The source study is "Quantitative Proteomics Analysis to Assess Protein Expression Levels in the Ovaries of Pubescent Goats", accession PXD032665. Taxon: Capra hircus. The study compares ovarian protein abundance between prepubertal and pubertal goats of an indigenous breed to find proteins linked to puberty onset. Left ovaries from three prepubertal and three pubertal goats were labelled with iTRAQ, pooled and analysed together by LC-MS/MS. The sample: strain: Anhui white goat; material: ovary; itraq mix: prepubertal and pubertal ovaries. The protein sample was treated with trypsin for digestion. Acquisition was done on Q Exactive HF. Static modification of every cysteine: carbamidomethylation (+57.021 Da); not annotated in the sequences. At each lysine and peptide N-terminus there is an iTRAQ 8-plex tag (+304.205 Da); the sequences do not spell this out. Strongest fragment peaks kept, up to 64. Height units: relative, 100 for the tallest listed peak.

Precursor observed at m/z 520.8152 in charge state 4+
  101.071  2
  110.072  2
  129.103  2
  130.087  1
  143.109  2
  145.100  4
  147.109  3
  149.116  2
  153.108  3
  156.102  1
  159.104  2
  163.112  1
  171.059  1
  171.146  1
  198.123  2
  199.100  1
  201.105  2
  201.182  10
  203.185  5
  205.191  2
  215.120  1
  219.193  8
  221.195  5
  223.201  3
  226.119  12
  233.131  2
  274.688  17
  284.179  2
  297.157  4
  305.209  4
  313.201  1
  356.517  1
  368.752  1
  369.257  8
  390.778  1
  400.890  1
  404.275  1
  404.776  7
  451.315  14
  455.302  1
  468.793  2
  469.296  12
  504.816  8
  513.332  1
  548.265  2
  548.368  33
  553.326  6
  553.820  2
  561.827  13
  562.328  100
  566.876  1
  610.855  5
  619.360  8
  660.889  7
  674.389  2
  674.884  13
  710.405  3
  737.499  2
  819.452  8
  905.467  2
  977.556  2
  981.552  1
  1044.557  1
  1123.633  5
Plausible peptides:
* KAEADPQAIPK | confident, 99%
Modifications: only the fixed ones
Backbone bonds with an ion: 10 of 10
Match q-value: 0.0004
Annotation:
* 451.315 = y1
* 548.368 = y2
* 274.688 = y2^2
* 369.257 = b1^2
* 404.776 = b2^2
* 469.296 = b3^2
* 504.816 = b4^2
* 562.328 = b5^2
* 610.855 = b6^2
* 674.884 = b7^2
* 710.405 = b8^2
* 553.326 = b5-H2O^2
* 553.820 = b5-NH3^2
* 198.123 = PQ-CO internal
* 226.119 = PQ internal
* 101.071 = Q immonium
* 305.209 = cleaved tag